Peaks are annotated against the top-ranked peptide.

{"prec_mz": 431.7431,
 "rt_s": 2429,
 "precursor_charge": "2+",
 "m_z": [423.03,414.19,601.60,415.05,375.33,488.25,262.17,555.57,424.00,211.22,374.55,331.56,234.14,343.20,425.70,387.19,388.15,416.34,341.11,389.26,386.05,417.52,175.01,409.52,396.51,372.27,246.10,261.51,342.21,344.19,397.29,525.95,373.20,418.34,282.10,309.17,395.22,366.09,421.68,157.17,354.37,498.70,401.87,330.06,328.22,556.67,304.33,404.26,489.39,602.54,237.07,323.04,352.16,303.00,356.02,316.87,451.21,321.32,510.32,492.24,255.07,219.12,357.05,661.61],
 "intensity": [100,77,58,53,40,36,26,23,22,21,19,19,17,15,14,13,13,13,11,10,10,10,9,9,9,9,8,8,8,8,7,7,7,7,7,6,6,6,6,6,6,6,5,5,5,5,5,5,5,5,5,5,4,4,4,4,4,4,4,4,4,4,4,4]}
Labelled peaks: y1 +R (175.01), y2 +E (304.33), y4 +LA (488.25), y5 +L (601.60), b2 +NF (262.17), y1-H2O (157.17), a2 (234.14), y3 or b3 (375.33), prec-H2O 2+ (423.03), y4 13C (489.39), y5 13C (602.54)
Peptide candidates:
#1 NFLLAER [70%]
Neutral mass: 861.472 Da

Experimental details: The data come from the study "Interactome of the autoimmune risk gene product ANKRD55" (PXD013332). Source species: Homo sapiens. Recorded for this sample: strain: HEK293; material: cells; genotype: overexpression of FLAG-ANKRD55 isoform 001; extract: total protein extract, FLAG immunoprecipitate; method: nanoLC-MS/MS, LTQ Orbitrap XL, DDA CID. Cleavage enzyme: trypsin. The fragmentation method was CID. Fragment m/z values are accurate only to about 0.5.